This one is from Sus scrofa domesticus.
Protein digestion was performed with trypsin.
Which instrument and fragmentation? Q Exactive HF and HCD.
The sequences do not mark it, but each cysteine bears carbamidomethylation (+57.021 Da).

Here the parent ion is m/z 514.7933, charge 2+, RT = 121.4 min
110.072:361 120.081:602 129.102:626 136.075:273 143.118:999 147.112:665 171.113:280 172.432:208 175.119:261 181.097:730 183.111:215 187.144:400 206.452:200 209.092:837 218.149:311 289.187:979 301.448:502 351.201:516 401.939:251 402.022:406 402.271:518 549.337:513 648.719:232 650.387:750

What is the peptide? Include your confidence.
1. [-17.0265]-QPGLTFIAAK: almost certain, 99%

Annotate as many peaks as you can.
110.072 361 ?
120.081 602 Imm-F
129.102 626 y1-H2O+
136.075 273 ?
143.118 999 int. GL-CO
147.112 665 y1+
171.113 280 int. GL
172.432 208 ?
175.119 261 ?
181.097 730 a2+
183.111 215 ?
187.144 400 ?
206.452 200 ?
209.092 837 b2+
218.149 311 y2+
289.187 979 y3+
301.448 502 ?
351.201 516 ?
401.939 251 ?
402.022 406 ?
402.271 518 y4+
549.337 513 y5+
648.719 232 ?
650.387 750 y6+

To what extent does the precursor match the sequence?
Since the calculated m/z is 514.7924, the error works out to +1.8 ppm.

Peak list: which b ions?
b2.